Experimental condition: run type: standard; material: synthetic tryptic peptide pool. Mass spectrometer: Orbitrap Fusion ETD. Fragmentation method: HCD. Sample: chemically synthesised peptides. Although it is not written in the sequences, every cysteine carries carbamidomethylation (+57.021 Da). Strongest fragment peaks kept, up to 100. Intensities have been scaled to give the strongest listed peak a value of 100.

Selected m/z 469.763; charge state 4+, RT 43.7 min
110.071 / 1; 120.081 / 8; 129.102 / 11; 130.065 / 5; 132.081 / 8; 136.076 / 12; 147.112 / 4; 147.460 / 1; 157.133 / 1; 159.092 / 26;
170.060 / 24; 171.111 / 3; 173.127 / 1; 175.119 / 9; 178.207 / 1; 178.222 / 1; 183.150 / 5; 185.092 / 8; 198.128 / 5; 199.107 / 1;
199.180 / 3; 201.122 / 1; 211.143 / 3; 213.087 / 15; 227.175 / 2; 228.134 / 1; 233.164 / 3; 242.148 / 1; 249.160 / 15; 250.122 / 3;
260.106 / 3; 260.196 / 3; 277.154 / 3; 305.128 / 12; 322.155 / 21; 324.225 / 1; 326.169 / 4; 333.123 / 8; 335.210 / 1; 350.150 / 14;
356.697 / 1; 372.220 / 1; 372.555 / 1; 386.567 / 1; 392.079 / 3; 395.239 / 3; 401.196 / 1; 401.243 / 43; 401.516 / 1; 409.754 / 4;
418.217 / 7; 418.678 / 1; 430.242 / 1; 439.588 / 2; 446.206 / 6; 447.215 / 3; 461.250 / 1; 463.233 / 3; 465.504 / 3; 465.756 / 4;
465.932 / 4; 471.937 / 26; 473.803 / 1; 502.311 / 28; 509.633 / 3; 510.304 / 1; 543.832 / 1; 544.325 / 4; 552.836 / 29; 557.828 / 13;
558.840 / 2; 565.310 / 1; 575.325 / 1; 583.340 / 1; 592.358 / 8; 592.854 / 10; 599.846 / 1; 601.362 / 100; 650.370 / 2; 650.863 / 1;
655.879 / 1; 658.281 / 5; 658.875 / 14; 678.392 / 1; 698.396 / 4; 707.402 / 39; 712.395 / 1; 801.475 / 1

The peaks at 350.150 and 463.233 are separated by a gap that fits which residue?
A residue mass of 113.084, that of leucine or isoleucine (L/I), matches the observed gap of 113.083.

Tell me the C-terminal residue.
R = arginine.

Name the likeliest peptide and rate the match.
WYIPDPTGKFNLIRR
Match confidence: 0.99

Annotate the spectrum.
175.119 y1, 409.754 y6^2, 473.803 y7^2, 502.311 y8^2, 335.210 y8^3, 552.836 y9^2, 601.362 y10^2, 401.243 y10^3, 658.875 y11^2, 439.588 y11^3, 707.402 y12^2, 471.937 y12^3, 509.633 y13^3, 350.150 b2, 463.233 b3, 801.475 y6-NH3, 543.832 y9-H2O^2, 544.325 y9-NH3^2, 592.358 y10-H2O^2, 592.854 y10-NH3^2, 698.396 y12-H2O^2, 322.155 a2, 465.504 prec-NH3^4, 171.111 internal-PT-CO, 183.150 internal-IP-CO, 185.092 internal-PD-CO, 199.107 internal-PT, 199.180 internal-LI-CO, 211.143 internal-IP, 213.087 internal-PD, 227.175 internal-LI, 228.134 internal-NL, 249.160 internal-YI-CO, 277.154 internal-YI, 326.169 internal-IPD, 120.081 Imm-F, 136.076 Imm-Y, 159.092 Imm-W, 465.756 prec-NH3^4 isotope

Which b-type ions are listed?
b2 and b3.

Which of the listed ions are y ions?
y1, y6, y7, y8, y9, y10, y11, y12 and y13.